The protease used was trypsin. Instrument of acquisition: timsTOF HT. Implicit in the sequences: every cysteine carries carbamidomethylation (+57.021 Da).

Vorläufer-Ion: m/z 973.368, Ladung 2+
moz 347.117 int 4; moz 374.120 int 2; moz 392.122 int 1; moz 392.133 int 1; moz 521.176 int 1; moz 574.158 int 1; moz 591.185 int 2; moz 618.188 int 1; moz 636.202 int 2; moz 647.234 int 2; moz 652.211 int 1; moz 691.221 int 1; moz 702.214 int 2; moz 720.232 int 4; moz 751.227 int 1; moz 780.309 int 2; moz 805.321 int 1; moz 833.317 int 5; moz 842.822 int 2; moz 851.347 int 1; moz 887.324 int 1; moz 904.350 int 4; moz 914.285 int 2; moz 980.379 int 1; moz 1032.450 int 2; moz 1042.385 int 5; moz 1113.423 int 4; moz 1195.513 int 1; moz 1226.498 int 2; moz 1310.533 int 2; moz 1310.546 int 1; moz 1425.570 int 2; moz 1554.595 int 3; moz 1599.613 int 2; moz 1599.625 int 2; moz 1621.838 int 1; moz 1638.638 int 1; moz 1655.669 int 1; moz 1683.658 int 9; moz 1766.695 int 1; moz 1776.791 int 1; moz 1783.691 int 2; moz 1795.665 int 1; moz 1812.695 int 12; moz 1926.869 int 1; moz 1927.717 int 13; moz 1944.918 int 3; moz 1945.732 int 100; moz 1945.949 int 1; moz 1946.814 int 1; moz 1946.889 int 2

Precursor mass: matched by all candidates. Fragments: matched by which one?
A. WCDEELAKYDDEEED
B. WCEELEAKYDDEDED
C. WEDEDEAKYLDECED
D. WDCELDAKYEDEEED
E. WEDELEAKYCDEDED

Best fit: A
A count of matched b and y ions gives 21 for A, 4 for B, 2 for C, 9 for D and 2 for E.

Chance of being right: 0.99
Fragment ions: 392.133 [y3], 521.176 [y4], 636.202 [y5], 751.227 [y6], 914.285 [y7], 1042.385 [y8], 1113.423 [y9], 1226.498 [y10], 1599.613 [y13], 347.117 [b2], 591.185 [b4], 720.232 [b5], 833.317 [b6], 904.350 [b7], 1032.450 [b8], 1195.513 [b9], 1310.533 [b10], 1425.570 [b11], 1554.595 [b12], 1683.658 [b13], 1812.695 [b14], 374.120 [y3-H2O], 618.188 [y5-H2O], 702.214 [b5-H2O], 1795.665 [b14-NH3], 805.321 [a6], 1945.732 [p]